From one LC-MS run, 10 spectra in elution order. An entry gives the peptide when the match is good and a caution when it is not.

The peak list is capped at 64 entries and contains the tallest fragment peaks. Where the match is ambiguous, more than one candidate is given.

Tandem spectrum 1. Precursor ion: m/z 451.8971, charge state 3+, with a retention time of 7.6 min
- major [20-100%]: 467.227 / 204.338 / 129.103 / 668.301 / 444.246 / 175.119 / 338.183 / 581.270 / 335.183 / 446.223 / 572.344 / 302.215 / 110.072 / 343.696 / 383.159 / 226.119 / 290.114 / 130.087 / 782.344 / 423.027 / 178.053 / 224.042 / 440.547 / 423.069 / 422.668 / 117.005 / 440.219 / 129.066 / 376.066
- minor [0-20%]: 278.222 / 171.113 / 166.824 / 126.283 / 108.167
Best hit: not identified

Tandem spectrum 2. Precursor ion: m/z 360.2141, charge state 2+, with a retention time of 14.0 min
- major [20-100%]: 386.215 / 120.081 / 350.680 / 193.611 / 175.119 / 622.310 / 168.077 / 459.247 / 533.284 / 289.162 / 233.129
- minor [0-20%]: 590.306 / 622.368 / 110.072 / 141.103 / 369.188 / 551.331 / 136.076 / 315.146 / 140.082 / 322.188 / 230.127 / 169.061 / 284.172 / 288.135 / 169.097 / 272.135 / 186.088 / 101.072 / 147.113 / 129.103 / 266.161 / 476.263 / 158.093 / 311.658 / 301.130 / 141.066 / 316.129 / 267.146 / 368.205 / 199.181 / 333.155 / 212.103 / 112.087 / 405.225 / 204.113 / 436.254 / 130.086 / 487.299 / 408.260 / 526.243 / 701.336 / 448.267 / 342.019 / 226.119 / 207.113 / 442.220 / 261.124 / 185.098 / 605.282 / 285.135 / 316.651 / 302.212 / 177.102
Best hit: PAGPLHK - possible
Peak labels:
Imm-H	110.07
y1-18	129.10
y1-17	130.09
a2	141.10
y1	147.11
b2	169.10
b3	226.12
y2-18	266.16
y2-17	267.15
y2	284.17
a5	408.26
b5	436.25
y5	551.33
y6	622.37

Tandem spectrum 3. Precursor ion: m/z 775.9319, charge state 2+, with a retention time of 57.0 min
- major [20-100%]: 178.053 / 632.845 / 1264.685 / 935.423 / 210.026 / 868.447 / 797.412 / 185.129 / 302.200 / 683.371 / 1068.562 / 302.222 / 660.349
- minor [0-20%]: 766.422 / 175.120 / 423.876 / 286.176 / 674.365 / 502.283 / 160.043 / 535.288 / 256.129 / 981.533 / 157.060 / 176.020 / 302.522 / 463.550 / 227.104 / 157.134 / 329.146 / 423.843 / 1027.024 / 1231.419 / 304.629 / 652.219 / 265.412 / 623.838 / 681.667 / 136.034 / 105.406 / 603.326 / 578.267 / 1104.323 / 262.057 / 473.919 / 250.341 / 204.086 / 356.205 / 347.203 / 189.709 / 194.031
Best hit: ALTPVSIAHGTPVMR picked at isotope +1 - confident
Chemical formula: C68H116N20O19S; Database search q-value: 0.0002
Peak labels:
a2	157.13
y1	175.12
b2	185.13
GTP internal	256.13
b3	286.18
y4	502.28
y5	603.33
y12-18^2	623.84
y12^2	632.85
y6	660.35
y13-18^2	674.37
y13^2	683.37
prec-18^2	766.42
y7	797.41
y8	868.45
y9	981.53
y10	1068.56
y12	1264.69

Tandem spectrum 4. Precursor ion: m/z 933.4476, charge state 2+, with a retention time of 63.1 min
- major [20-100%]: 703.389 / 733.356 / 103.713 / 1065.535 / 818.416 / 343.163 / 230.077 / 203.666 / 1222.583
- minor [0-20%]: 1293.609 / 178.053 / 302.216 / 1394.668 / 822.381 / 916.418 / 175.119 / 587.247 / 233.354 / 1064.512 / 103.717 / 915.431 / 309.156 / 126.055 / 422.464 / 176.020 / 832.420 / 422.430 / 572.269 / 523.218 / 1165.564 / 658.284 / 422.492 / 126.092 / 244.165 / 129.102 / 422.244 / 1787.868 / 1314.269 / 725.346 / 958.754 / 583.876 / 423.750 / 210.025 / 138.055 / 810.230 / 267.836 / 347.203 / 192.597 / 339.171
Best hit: NDIQTAGTMTVPLC(+57.02)SEK picked at isotope +1 - confident
Chemical formula: C76H129N21O29S2; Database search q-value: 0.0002
Peak labels:
y1-18	129.10
b2	230.08
b3	343.16
y4	523.22
b5	572.27
PLC(+57.02)SE internal	587.25
y6	733.36
y15^2	818.42
y7	832.42
y9	1064.51
y10	1165.56
y11	1222.58
y12	1293.61
y13	1394.67

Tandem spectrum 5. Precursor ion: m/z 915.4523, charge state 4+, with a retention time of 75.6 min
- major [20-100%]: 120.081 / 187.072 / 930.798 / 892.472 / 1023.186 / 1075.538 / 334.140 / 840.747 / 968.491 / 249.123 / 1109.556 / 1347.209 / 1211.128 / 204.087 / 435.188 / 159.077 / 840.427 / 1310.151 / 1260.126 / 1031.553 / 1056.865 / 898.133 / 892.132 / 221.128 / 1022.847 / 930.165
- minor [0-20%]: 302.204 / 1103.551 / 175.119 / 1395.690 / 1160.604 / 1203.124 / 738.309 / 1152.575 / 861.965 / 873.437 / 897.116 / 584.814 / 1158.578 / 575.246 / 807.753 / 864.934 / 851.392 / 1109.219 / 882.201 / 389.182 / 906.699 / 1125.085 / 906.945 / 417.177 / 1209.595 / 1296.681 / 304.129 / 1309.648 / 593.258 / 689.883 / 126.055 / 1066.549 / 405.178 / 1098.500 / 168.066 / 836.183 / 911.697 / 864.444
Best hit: GEFTGTYITAVTATS(+79.97)NEIKESPLHGTQNTINKR - likely / GEFTGTYITAVTAT(+79.97)SNEIKESPLHGTQNTINKR - unlikely / GEFTGTYITAVTATSNEIKES(+79.97)PLHGTQNTINKR - unlikely
Peak labels for the first candidate:
Imm-F	120.08
a2	159.08
y1	175.12
b2	187.07
FT-28 internal	221.13
FT internal	249.12
b3	334.14
b4-18	417.18
b4	435.19
b6-18	575.25
y10^2	584.81
b6	593.26
y12^2	689.88
b7-18	738.31
b8-18	851.39
y15^2	861.97
y23^3	873.44
y24^3	897.12
y25^3	930.80
y26^3	968.49
y27^3	1022.85
y27^3 M+1	1023.19
y9	1031.55
y29^3	1075.54
y30^3	1109.22
y30^3 M+1	1109.56
y20-98^2	1125.09
y21-98^2	1160.60
y21^2	1209.60
y22-98^2	1211.13
y22^2	1260.13
y23^2	1309.65
y23^2 M+1	1310.15
y25^2	1395.69

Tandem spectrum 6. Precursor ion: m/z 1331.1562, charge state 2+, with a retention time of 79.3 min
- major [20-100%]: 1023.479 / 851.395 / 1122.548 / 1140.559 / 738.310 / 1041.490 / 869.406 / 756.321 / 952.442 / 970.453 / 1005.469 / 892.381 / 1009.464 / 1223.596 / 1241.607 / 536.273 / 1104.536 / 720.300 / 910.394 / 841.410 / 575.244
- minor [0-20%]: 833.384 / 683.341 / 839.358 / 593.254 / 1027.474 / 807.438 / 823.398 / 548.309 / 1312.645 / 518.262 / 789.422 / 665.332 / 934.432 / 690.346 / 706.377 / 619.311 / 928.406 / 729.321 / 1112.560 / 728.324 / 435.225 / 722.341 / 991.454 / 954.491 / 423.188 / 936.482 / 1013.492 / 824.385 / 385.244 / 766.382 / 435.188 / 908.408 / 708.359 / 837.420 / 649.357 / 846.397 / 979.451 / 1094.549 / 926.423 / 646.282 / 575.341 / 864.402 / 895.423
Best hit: ITGYVVEMQTKGSEKWSTC(+57.02)TQVK picked at isotope +1 - possible
Peak labels:
b4	435.23
y7	823.40
y8-18	991.45
y17-18^2	1005.47
y8	1009.46
b18^2	1013.49
a10	1094.55
b10-18	1104.54
b10	1122.55
y21^2	1223.60

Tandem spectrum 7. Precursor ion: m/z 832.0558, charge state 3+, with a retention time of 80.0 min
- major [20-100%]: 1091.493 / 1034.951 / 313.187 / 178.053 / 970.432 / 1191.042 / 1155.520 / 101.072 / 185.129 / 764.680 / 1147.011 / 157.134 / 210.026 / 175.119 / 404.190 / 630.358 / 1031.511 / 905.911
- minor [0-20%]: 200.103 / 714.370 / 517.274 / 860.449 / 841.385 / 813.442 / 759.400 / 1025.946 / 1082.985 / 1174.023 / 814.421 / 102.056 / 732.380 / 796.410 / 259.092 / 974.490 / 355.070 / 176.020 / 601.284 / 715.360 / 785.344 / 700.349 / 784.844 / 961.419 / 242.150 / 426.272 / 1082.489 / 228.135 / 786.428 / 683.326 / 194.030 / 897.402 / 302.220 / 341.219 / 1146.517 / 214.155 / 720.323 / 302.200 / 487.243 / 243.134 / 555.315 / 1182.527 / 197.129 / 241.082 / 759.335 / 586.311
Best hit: IAQLEEELEEEQGNTELINDR, carrying a sodium ion in place of a proton (+21.982 Da) at an undetermined site - probable
Peak labels:
Imm-Q	101.07
Imm-E	102.06
a2	157.13
y1	175.12
b2	185.13
AQ internal	200.10
QL-28 internal	214.16
IN internal	228.14
EE-18 internal	241.08
QL internal	242.15
LE internal	243.13
EE internal	259.09
b3	313.19
LIN internal	341.22
y3	404.19
b4	426.27
y4	517.27
b5	555.32
y5	630.36
y12^2	720.32
y6	759.40
y13^2	784.84
y13^2 M+1	785.34
y14^2	841.39
y7	860.45
y15-17^2	897.40
y15^2	905.91
y16-18^2	961.42
y16^2	970.43
y8	974.49
y17-18^2	1025.95
y9	1031.51
y17^2	1034.95
y18-18^2	1082.49
y18-17^2	1082.99
y18^2	1091.49
y19-18^2	1146.52
y19-17^2	1147.01
y19^2	1155.52
y20-17^2	1182.53
y20^2	1191.04

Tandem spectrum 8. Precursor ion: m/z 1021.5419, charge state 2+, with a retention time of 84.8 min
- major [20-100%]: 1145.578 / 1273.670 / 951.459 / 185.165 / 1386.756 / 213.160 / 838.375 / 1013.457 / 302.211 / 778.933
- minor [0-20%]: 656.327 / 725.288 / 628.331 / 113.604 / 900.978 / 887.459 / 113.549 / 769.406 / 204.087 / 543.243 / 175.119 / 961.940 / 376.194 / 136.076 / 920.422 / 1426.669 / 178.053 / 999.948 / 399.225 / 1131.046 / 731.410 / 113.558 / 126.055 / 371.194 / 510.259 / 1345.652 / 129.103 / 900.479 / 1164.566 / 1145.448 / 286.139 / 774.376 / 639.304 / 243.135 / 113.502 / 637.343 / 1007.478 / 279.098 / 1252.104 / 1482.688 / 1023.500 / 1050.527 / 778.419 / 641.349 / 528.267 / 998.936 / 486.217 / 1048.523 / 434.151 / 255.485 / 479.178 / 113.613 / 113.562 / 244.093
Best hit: LEQDGIIKPWMGGEISLR - confident
Chemical formula: C91H148N24O27S; Precursor error: +1.3 ppm; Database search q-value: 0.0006; Peptide ends: one end was not made by the enzyme
Peak labels:
y1	175.12
b2	243.14
GGE internal	244.09
DGI internal	286.14
b3	371.19
DGII internal	399.23
b4	486.22
b5	543.24
y11-18^2	628.33
y11^2	637.34
b6-17	639.30
b6	656.33
y7	731.41
b7	769.41
y14^2	778.93
y16^2	900.48
y16^2 M+1	900.98
y9	1048.52
y10	1145.58
y11	1273.67
y12	1386.76

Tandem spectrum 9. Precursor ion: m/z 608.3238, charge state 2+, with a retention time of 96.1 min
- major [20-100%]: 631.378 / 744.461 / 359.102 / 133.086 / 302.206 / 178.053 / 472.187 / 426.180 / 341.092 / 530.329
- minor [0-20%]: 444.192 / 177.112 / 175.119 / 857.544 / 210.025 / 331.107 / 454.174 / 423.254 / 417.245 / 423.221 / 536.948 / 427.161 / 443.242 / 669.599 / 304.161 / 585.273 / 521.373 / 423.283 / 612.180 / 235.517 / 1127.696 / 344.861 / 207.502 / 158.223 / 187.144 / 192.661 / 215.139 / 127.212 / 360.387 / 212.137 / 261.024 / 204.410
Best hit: C(+57.02)N(-17.03)TLITLIER - likely
Peak labels:
y1	175.12
TL-28 internal	187.14
TL internal	215.14
y2	304.16
a3	331.11
b3-18	341.09
b3	359.10
y3	417.25
a4	444.19
b4-18	454.17
b4	472.19
y4	530.33
b5	585.27
y5	631.38
y6	744.46
y7	857.54

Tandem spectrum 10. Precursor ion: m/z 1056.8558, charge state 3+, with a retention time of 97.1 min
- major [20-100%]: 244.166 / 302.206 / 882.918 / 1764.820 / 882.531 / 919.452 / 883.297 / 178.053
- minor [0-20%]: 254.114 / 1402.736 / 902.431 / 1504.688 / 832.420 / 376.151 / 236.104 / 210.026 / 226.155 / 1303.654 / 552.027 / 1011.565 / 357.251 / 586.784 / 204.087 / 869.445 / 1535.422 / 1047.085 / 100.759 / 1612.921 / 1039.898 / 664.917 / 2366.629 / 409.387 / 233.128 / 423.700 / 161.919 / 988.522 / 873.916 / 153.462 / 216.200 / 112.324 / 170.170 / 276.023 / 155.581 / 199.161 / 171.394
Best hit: QENISFLSPSSLVPYDC(+57.02)SMEPIDLSIPK picked at isotope +2 - probable
Chemical formula: C140H220N32O47S2; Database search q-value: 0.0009
Peak labels:
y2-18	226.16
y2	244.17
y3	357.25
PYD internal	376.15
b7	832.42
y15-18^2	873.92
y8	882.53
y15^2	882.92
b8-17	902.43
b8	919.45
y9	1011.57
b12	1303.65
b13	1402.74
y15	1764.82

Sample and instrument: Taxon: Homo sapiens. The study maps protein interactions of the transcription factor C/EBPα in myeloid cells, combining peptide array pulldowns (PRISMA) with BioID proximity labeling. In BioID, NB4 cells expressing doxycycline-inducible C/EBPα fused to the BirA* biotin ligase (isoforms p42, p30, and an arginine-to-leucine mutant of p30) are compared with cells expressing the ligase only or with non-induced cells. Peptides were generated by digestion with trypsin. The technique used to fragment the peptides was HCD.